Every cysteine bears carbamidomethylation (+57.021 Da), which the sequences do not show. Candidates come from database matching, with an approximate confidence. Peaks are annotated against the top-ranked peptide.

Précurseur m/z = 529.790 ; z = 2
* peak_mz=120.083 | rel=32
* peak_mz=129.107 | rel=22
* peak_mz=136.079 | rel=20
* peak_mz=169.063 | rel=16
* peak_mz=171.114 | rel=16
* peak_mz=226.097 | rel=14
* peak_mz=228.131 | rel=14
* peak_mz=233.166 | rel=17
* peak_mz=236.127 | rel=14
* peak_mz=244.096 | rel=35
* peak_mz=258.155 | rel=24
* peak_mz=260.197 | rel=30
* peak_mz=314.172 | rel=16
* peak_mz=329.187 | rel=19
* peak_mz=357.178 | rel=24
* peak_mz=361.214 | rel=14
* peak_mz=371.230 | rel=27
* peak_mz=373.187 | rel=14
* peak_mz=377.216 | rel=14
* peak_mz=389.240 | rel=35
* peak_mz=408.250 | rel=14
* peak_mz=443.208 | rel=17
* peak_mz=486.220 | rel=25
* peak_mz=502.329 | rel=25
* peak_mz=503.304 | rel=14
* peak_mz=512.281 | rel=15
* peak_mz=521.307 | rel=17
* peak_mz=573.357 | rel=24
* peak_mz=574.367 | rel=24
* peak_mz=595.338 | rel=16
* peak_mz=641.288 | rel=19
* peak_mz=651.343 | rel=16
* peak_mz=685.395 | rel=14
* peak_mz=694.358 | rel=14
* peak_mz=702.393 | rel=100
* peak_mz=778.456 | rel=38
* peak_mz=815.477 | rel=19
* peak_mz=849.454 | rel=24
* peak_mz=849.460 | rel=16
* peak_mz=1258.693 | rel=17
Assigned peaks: y2 +LK (260.20), y3 +E (389.24), y4 +L (502.33), y5 +A (573.36), y6 +E (702.39), y7 +I (815.48), y7²⁺ (408.25), b3 +[Acetyl]-SGG (244.10), b4 +I (357.18), b5 +E (486.22), y3-H2O (371.23), b2-H2O (169.06), internal-GI (171.11), internal-IEA (314.17)
Candidates:
1. [Acetyl]-SGGIEALELK (very strong, 99%)
Formula: C46H79N11O17; Theoretical neutral mass: 1057.5655 Da; Bonds covered: 6 of 9; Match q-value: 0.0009

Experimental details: Source species: Taenia hydatigena. Digestion was done with trypsin. Mass spectrometer: TripleTOF 5600.